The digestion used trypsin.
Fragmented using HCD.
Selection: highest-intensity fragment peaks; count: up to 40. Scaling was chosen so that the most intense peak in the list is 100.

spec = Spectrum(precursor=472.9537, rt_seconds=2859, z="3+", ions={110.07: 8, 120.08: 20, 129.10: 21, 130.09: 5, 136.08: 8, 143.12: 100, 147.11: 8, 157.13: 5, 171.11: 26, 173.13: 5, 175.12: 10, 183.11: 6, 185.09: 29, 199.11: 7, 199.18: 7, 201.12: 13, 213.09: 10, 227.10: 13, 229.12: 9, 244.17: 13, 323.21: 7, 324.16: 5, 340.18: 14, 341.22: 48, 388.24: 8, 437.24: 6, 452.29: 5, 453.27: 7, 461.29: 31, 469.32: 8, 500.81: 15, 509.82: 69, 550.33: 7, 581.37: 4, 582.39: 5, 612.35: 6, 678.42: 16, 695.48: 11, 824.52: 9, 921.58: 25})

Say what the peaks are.
- 147.11: y1
- 244.17: y2
- 341.22: y3
- 469.32: y4
- 582.39: y5
- 695.48: y6
- 824.52: y7
- 921.58: y8
- 461.29: y8 2+
- 509.82: y9 2+
- 171.11: b2
- 129.10: y1-H2O
- 130.09: y1-NH3
- 323.21: y3-H2O
- 452.29: y4-NH3
- 500.81: y9-H2O 2+
- 143.12: a2
- 185.09: int(DP-CO)
- 199.11: int(PE-CO)
- 201.12: int(LD-CO)
- 213.09: int(DP)
- 227.10: int(PE)
- 229.12: int(LD)
- 324.16: int(PPE)
- 437.24: int(PPEL)
- 453.27: int(PELI)
- 550.33: int(PPELI)
- 581.37: int(PELIK)
- 678.42: int(PPELIK)

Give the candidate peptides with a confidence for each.
GLLDPPELIKPPK
Est. probability: 0.99

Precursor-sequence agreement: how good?
m/z calculated: 472.9535. Resulting error: +0.3 ppm.

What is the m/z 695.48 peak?
At m/z 695.48: y6, corresponding to the last 6 residues (LIKPPK), charge 1+.

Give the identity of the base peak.
At m/z 143.12 the ion is a2, which denotes the first 2 residues (GL), charge 1+, minus CO.

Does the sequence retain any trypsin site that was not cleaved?
Missed sites: 0.